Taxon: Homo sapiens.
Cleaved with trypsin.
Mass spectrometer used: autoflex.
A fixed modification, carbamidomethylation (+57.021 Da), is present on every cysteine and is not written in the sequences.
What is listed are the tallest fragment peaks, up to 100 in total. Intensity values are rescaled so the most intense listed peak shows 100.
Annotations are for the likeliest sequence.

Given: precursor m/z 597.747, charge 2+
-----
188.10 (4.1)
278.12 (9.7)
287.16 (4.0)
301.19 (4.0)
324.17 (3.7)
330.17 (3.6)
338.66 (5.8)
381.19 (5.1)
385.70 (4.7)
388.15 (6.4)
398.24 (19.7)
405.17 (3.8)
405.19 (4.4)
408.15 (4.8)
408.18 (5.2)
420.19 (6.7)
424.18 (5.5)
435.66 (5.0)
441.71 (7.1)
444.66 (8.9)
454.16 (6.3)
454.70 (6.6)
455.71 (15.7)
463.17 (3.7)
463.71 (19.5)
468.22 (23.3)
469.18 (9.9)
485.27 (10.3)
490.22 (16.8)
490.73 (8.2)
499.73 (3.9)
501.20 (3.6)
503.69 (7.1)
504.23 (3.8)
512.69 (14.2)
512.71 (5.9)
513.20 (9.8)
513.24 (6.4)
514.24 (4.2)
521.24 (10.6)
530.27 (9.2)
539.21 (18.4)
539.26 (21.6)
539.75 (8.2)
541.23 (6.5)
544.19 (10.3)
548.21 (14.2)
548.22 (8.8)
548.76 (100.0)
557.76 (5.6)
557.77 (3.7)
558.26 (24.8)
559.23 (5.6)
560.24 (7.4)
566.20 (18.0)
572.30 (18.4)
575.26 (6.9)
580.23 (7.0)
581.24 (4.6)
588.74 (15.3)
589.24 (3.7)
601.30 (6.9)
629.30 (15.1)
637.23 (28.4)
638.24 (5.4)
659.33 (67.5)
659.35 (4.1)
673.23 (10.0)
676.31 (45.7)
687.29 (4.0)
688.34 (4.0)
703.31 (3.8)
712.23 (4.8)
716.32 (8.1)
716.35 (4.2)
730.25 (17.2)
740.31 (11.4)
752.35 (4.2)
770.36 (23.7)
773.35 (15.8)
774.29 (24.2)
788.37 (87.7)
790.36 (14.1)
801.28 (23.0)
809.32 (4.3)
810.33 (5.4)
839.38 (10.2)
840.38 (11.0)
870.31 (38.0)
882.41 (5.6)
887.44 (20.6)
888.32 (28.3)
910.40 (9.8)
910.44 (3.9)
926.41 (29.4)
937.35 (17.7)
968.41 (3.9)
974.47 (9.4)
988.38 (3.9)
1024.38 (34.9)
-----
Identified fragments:
  324.17 y3-H3PO4
  338.66 y7-H3PO4++
  420.19 y8-H3PO4++
  455.71 b9++
  463.71 y9-H3PO4++
  468.22 y5-H3PO4
  469.18 y8++
  490.22 b10-H3PO4++
  503.69 y9-H2O++
  512.69 y9++
  513.24 y10-H3PO4++
  530.27 a5
  539.21 b10++
  539.26 y6-H3PO4
  548.76 p-H3PO4++
  558.26 b5
  566.20 y5
  588.74 p-H2O++
  589.24 p-NH3++
  601.30 a6
  629.30 b6
  637.23 y6
  676.31 y7-H3PO4
  773.35 b8
  774.29 y7
  839.38 y8-H3PO4
  840.38 y8-H3PO4 iso1
  882.41 a9
  910.40 b9
  926.41 y9-H3PO4
  937.35 y8
  1024.38 y9
Sequences that fit:
- AVSYHASGHS[Phospho]V	99%
Molecular formula: C48H72N15O19P; Explained intensity: 46%; Cleavages seen: 8 of 10; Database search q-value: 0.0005; Precursor neutral mass: 1193.479 Da; Specificity: one end was not made by the enzyme; Residues the ladder does not order: A1-V2, S7-G8